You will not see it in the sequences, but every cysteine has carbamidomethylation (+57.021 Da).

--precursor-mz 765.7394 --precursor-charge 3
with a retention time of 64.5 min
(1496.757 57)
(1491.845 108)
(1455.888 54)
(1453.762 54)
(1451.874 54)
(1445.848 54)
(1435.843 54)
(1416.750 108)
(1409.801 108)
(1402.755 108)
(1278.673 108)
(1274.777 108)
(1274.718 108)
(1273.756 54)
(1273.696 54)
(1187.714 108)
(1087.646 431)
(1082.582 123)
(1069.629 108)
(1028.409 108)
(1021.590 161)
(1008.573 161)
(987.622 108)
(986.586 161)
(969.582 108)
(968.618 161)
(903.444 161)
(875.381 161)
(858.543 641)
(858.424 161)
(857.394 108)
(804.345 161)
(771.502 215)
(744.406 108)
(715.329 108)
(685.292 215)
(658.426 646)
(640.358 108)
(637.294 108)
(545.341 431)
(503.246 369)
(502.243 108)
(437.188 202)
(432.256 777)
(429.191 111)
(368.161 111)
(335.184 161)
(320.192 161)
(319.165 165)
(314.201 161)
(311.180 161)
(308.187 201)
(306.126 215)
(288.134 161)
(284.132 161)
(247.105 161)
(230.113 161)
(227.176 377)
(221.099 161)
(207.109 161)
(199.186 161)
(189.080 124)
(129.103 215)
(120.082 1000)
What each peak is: 432.256 [y4] | 545.341 [y5] | 658.426 [y6] | 771.502 [y7] | 858.543 [y8] | 986.586 [y9] | 1087.646 [y10] | 1273.756 [y12] | 1491.845 [y14] | 804.345 [b7] | 875.381 [b8] | 969.582 [y9-NH3] | 1069.629 [y10-H2O] | 685.292 [b6-H2O] | 857.394 [b8-H2O] | 227.176 [int(LL)] | 230.113 [int(TQ)] | 368.161 [int(FYG)] | 120.082 [imm F]
Best hit: TSFYGFTAFSVTQSLLILGSR
Confidence in the match: 0.99
Other contenders: n/a
Modified residues: none
Calculated mass: 2294.1947 Da
Precursor error: +0.7 ppm
Matched intensity: 50%
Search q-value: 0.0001
Measured neutral mass: 2294.196 Da
Stretches of unproven order: T1-T7, S10-V11, L18-R21

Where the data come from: Sample organism: Oryctolagus cuniculus. Conditions of this sample: strain: paternal line R; material: seminal plasma; extract: 1D SDS-PAGE gel slices, in-gel trypsin digest. Peptides were generated by digestion with trypsin. For these measurements the instrument was TripleTOF 5600.